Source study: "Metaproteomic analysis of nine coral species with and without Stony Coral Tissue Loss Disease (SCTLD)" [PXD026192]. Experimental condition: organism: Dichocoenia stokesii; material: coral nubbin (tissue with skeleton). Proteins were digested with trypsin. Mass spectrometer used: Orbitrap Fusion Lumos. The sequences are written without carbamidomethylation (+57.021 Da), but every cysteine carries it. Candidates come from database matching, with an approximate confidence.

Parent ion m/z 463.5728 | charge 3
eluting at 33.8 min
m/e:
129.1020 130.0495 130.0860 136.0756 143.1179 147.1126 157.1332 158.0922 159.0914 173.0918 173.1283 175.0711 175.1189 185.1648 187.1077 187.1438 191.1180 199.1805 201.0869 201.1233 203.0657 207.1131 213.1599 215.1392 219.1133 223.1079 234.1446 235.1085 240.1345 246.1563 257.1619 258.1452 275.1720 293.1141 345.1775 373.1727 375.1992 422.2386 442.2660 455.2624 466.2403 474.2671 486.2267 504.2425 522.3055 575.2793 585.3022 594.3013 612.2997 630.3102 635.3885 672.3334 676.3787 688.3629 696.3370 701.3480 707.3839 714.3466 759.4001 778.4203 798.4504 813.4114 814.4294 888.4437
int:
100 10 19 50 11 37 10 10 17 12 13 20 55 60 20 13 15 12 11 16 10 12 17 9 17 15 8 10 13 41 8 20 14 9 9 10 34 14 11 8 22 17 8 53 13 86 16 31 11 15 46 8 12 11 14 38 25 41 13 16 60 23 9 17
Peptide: DSGIKEALAEEAR
Chance of being right: 75%
Next best: DSGIKEAIAEEAR 25%
These differ only by I and L, which have the same mass.
Labelled peaks, assuming the first:
mz,ion
158.0922,y(1)-NH3
175.0711,a(2)
175.1189,y(1)
203.0657,b(2)
240.1345,internal SGI-H2O
246.1563,y(2)
258.1452,internal SGI
345.1775,a(4)
373.1727,b(4)
375.1992,y(3)
442.2660,internal IKEA
486.2267,y(4)-H2O
504.2425,y(4)
575.2793,y(5)
612.2997,b(6)-H2O
630.3102,b(6)
688.3629,y(6)
701.3480,b(7)
759.4001,y(7)
814.4294,b(8)
888.4437,y(8)